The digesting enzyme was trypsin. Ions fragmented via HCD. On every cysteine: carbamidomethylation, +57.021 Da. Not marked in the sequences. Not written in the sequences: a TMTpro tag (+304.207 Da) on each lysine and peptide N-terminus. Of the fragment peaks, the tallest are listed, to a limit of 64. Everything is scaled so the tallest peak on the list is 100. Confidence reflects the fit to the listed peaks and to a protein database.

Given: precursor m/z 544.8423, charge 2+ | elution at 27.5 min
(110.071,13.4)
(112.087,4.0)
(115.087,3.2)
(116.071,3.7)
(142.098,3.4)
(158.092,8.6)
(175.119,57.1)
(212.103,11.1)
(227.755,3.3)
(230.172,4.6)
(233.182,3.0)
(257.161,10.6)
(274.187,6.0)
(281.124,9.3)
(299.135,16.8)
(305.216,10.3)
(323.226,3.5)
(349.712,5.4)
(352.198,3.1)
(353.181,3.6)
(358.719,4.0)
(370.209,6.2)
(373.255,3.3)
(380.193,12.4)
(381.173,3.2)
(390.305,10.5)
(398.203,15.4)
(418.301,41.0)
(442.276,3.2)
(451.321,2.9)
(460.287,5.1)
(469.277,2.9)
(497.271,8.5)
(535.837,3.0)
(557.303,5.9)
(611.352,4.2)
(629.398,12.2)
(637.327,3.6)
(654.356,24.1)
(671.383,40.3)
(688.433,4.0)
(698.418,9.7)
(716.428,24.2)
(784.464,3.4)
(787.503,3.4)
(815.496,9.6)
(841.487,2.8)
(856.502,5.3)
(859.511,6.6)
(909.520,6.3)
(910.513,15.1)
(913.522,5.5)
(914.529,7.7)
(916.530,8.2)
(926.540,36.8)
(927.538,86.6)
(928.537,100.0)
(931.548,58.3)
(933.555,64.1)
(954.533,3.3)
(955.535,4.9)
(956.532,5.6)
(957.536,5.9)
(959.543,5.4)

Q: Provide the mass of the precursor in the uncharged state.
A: By the relation M = (m/z − 1.00728) × 2, M is 1087.670 Da.

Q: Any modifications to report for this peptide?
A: No, there is none to report.

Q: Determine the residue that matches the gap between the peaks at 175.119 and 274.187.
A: The step is 99.068; valine (V) has residue mass 99.068 and matches it.

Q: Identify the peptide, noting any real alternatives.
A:
- LPNSVVR (confidence 0.99)

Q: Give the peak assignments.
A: y_1 = 175.119, y_2 = 274.187, y_3 = 373.255, y_4 = 460.287, y_6 = 671.383, b_1 = 418.301, b_3 = 629.398, b_4 = 716.428, b_5 = 815.496, y_1-NH3 = 158.092, y_2-NH3 = 257.161, y_4-H2O = 442.276, y_5-NH3 = 557.303, y_6-NH3 = 654.356, b_4-H2O = 698.418, a_1 = 390.305, a_4 = 688.433, a_5 = 787.503, precursor-H2O(2+) = 535.837, internal PNS-H2O = 281.124, internal PNS = 299.135, internal PNSV = 398.203, internal PNSVV = 497.271, immonium R-NH3 = 112.087, intact tag = 305.216

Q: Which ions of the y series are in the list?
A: y1, y2, y3, y4 and y6.

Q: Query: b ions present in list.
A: b1, b3, b4 and b5.